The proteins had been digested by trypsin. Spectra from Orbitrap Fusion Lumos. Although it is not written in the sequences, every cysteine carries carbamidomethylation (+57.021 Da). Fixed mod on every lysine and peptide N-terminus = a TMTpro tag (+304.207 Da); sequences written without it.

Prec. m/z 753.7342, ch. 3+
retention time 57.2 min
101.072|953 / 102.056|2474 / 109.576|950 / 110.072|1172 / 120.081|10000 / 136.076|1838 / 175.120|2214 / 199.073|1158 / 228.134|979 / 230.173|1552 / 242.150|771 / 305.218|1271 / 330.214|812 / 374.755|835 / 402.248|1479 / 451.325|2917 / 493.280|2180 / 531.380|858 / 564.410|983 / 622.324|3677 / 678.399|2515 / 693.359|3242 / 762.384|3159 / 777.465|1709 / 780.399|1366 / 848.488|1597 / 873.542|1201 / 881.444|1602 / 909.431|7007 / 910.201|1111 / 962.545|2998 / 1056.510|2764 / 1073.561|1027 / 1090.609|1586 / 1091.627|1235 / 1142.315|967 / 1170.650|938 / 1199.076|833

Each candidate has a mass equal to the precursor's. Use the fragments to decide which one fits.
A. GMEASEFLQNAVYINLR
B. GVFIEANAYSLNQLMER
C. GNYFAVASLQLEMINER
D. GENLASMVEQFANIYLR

Choice A (GMEASEFLQNAVYINLR). Totals of matched b and y ions: 13 for A, 1 for B, 1 for C and 2 for D.

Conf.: 99%
Annotation: 101.072 [imm(Q)] | 102.056 [imm(E)] | 120.081 [imm(F)] | 136.076 [imm(Y)] | 175.120 [y_1] | 228.134 [internal IN] | 242.150 [internal LQ] | 305.218 [whole tag] | 402.248 [y_3] | 493.280 [b_2] | 622.324 [b_3] | 678.399 [y_5] | 693.359 [b_4] | 762.384 [b_5-H2O] | 777.465 [y_6] | 780.399 [b_5] | 848.488 [y_7] | 881.444 [a_6] | 909.431 [b_6] | 962.545 [y_8] | 1056.510 [b_7] | 1073.561 [y_9-NH3] | 1090.609 [y_9]